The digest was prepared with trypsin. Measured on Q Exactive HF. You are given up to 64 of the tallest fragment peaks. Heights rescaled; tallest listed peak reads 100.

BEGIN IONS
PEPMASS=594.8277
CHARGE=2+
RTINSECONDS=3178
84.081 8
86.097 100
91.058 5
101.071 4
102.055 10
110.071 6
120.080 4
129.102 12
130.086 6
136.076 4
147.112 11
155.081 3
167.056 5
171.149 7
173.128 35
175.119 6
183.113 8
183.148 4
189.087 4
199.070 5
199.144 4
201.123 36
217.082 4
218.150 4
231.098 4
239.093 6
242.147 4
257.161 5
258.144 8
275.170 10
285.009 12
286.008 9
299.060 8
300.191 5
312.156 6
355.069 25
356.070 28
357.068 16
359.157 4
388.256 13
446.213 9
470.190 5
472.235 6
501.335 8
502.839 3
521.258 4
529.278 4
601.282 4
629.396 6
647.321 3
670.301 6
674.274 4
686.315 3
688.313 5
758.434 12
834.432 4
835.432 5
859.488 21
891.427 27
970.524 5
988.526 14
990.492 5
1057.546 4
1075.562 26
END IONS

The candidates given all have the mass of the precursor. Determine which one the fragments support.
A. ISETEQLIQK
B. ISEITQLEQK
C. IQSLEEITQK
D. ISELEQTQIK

A fits best. b and y ions that find a matching peak: 11 for A, 6 for B, 4 for C and 6 for D.

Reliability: 99%
Interpreted peaks:
imm K-NH3 84.081
imm L/I 86.097
imm Q 101.071
imm E 102.055
y(1)-H2O 129.102
y(1)-NH3 130.086
y(1) 147.112
a(2) 173.128
b(2)-H2O 183.113
int(SE-CO) 189.087
int(SE-H2O) 199.070
b(2) 201.123
int(SE) 217.082
int(ET) 231.098
int(QL) 242.147
y(2)-H2O 257.161
y(2)-NH3 258.144
y(2) 275.170
b(3)-H2O 312.156
int(TEQ) 359.157
y(3) 388.256
int(TEQL) 472.235
y(4) 501.335
y(9)-H2O²⁺ 529.278
y(5) 629.396
b(6)-H2O 670.301
b(6) 688.313
y(6) 758.434
y(7) 859.488
y(8)-H2O 970.524
y(8) 988.526
y(9)-H2O 1057.546
y(9) 1075.562